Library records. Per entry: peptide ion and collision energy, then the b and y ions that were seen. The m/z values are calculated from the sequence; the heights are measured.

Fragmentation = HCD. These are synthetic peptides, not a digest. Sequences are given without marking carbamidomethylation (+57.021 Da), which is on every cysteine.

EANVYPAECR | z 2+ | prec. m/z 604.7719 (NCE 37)
175.12,7%(y1) 201.09,8%(b2) 315.13,27%(b3) 316.64,6%(y5^2) 335.15,20%(y2) 414.20,5%(b4) 464.19,3%(y3) 535.23,6%(y4) 632.28,100%(y5) 795.35,48%(y6)
894.41,9%(y7) 1008.46,5%(y8)

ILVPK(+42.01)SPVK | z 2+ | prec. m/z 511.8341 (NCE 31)
147.11,4%(y1) 227.18,82%(b2) 326.24,5%(b3) 343.23,9%(y3) 349.22,38%(y6^2) 398.75,14%(y7^2) 430.27,10%(y4) 600.37,4%(y5) 697.42,100%(y6) 796.49,32%(y7)
909.58,4%(y8)

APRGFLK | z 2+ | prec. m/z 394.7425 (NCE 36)
147.11,62%(y1) 169.10,7%(b2) 260.20,7%(y2) 325.20,15%(b3) 359.22,7%(y6^2) 382.22,20%(b4) 464.29,3%(y4) 529.29,100%(b5) 620.39,3%(y5) 642.37,21%(b6)
717.44,11%(y6)

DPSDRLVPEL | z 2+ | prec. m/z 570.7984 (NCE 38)
132.10,31%(y1) 213.09,13%(b2) 261.14,15%(y2) 286.13,6%(b5^2) 300.12,4%(b3) 342.67,10%(b6^2) 358.20,100%(y3) 392.20,6%(b7^2) 440.73,2%(b8^2) 571.25,36%(b5)
684.33,48%(b6) 726.45,3%(y6) 783.40,70%(b7) 841.48,6%(y7) 928.51,19%(y8) 1009.49,10%(b9)

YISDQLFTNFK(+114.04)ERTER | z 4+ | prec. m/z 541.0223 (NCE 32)
175.12,7%(y1) 277.15,11%(b2) 345.68,2%(y5^2) 364.19,2%(b3) 405.21,2%(y3) 466.75,6%(y6^2) 479.21,4%(b4) 481.24,2%(y10^3) 540.28,16%(y7^2) 561.31,2%(y4)
597.30,36%(y8^2) 607.27,13%(b5) 647.83,100%(y9^2) 720.36,6%(b6) 721.36,91%(y10^2) 777.90,26%(y11^2) 841.93,6%(y12^2) 899.45,3%(y13^2) 942.96,4%(y14^2)

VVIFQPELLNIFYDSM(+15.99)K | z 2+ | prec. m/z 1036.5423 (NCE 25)
199.14,33%(b2) 312.23,32%(b3) 381.18,5%(y3) 459.30,9%(b4) 496.21,5%(y4) 587.36,11%(b5) 659.27,6%(y5) 743.37,17%(y12^2) 806.34,14%(y6) 880.93,2%(y14^2)
919.42,4%(y7) 1033.47,13%(y8) 1146.55,10%(y9) 1259.63,4%(y10) 1266.75,2%(b11) 1388.68,3%(y11) 1485.73,100%(y12) 1613.79,7%(y13) 1760.86,6%(y14)

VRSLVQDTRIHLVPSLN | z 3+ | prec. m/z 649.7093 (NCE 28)
133.06,16%(y1) 246.14,6%(y2) 430.23,31%(y4) 528.30,2%(b9^2) 529.30,3%(y5) 575.34,3%(y10^2) 653.37,8%(b11^2) 709.91,13%(b12^2) 759.45,100%(b13^2) 798.45,9%(b7)
851.49,14%(b15^2) 908.03,18%(b16^2)

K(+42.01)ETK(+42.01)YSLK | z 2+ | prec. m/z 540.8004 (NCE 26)
147.11,100%(y1) 260.20,16%(y2) 300.16,44%(b2) 347.23,16%(y3) 510.29,32%(y4) 734.37,12%(b5) 781.45,71%(y6) 821.40,41%(b6) 910.49,16%(y7) 934.49,31%(b7)

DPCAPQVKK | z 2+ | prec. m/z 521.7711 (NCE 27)
147.11,7%(y1) 213.09,4%(b2) 275.21,3%(y2) 373.12,5%(b3) 415.73,9%(y7^2) 444.15,5%(b4) 464.26,100%(y8^2) 599.39,15%(y5) 670.42,10%(y6) 768.33,4%(b7)
830.46,10%(y7)

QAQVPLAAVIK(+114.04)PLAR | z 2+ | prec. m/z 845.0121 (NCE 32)
175.12,2%(y1) 200.10,5%(b2) 328.16,31%(b3) 427.23,6%(b4) 456.29,7%(y4) 631.90,4%(y11^2) 698.43,6%(y5) 811.51,8%(y6) 910.58,7%(y7) 981.62,12%(y8)
1052.66,10%(y9) 1165.74,4%(y10) 1262.79,100%(y11) 1361.86,7%(y12) 1489.92,1%(y13)